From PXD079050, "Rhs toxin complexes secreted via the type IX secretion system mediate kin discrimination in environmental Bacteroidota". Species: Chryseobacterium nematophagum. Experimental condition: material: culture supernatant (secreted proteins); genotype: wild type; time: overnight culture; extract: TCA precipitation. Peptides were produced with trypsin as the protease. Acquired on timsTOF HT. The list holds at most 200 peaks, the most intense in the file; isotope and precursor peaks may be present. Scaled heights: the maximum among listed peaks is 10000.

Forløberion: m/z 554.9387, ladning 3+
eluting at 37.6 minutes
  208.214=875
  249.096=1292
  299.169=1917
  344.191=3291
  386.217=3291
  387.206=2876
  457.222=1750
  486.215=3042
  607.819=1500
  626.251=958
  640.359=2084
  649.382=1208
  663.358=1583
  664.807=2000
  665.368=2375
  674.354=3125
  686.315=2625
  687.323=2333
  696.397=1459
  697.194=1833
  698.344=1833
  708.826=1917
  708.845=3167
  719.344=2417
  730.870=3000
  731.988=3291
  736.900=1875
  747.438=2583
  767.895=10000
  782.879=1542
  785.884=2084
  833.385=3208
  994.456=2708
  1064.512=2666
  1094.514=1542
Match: VFAEHVFFDNAPNR 0.90
PTMs: none; Theoretical neutral mass: 1661.7950 Da; Precursor mass error: -0.5 ppm; Explained intensity: 19%; Backbone bonds with an ion: 4 of 13; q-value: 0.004; Protein: T9SS C-terminal target domain-containing protein (D1632_13500, A0A3M7L785); Neutral mass: 1661.794 Da; Residues whose order the peaks leave open: V1-F2, A3-F7, D9-A11, P12-R14
Fragment annotation: y3 386.22; y6 686.32; y7 833.39; y12^2+ 708.85; y11-NH3^2+ 664.81; y6 isotope 687.32